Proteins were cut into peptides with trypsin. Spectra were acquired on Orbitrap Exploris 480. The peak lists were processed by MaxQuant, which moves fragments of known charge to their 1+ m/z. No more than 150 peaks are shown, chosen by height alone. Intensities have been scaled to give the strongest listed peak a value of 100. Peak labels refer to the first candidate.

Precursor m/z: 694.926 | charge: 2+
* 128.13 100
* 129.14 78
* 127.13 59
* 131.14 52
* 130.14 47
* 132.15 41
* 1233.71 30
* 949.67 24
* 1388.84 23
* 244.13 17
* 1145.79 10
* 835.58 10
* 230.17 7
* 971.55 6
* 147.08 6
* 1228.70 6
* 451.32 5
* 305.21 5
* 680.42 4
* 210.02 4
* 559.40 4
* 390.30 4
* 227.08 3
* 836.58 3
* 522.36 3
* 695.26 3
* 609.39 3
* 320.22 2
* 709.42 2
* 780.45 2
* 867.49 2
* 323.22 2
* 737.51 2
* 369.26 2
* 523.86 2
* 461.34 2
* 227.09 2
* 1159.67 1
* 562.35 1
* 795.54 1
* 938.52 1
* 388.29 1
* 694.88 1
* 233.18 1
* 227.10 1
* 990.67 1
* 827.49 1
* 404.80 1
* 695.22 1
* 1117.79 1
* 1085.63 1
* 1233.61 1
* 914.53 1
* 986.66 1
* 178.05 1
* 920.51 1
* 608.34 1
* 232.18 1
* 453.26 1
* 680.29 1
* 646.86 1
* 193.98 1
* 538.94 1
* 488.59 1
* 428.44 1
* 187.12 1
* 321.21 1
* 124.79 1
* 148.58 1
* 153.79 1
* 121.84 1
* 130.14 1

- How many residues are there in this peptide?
  The peptide has 8 residues.

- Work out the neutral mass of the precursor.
  1387.837 Da = 2 × (m/z − 1.00728).

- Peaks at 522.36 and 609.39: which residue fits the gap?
  Gap of 87.03 observed, consistent with residue mass 87.03 for serine (S).

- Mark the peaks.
  tag reporter 127.13, tag reporter 128.13, tag reporter 129.14, tag reporter 130.14, tag reporter 130.14, tag reporter 131.14, tag reporter 132.15, intact tag 305.21, a1 390.30, y1 451.32, y2 522.36, b3 562.35, y3 609.39, y4 680.42, b4 709.42, b5 780.45, y5 827.49, b6 867.49, y6 914.53, b7-H2O 920.51, b7 938.52, y7 971.55, prec 1388.84

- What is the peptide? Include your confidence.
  {"[TMTpro]-IGSFASAK[TMTpro]": 0.99}

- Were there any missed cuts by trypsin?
  Missed sites: 0.

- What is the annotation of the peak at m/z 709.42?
  m/z 709.42, ion b4, the first 4 residues (IGSF), charge 1+.

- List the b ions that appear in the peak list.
  b3, b4, b5, b6 and b7.

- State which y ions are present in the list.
  y1, y2, y3, y4, y5, y6 and y7.